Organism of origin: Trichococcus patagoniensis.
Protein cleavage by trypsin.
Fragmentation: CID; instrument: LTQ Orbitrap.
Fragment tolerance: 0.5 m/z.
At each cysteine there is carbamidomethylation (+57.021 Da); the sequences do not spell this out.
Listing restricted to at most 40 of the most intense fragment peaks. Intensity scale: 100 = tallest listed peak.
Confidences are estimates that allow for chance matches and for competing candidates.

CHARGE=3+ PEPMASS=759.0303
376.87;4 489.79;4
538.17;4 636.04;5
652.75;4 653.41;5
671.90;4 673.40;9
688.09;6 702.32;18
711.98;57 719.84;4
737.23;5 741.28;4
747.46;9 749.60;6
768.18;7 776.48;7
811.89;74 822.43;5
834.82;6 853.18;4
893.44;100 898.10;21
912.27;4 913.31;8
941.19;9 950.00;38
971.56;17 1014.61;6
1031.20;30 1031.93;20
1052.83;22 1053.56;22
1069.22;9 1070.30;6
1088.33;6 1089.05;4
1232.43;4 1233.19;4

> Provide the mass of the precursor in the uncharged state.
2274.069 Da, which is the difference m/z − 1.00728 multiplied by 3.

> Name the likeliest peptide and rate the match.
VNYLYSIPM[+15.9949]DYYEKYAAR (confident, 99%)

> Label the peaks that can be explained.
653.41 (b5); 711.98 (y11^2+); 737.23 (y6); 811.89 (y13^2+); 893.44 (y14^2+); 941.19 (y15-18^2+); 950.00 (y15^2+); 1031.20 (y16^2+)

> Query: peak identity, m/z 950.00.
At m/z 950.00: y15^2+, corresponding to the last 15 residues (LYSIPMDYYEKYAAR), charge 2+.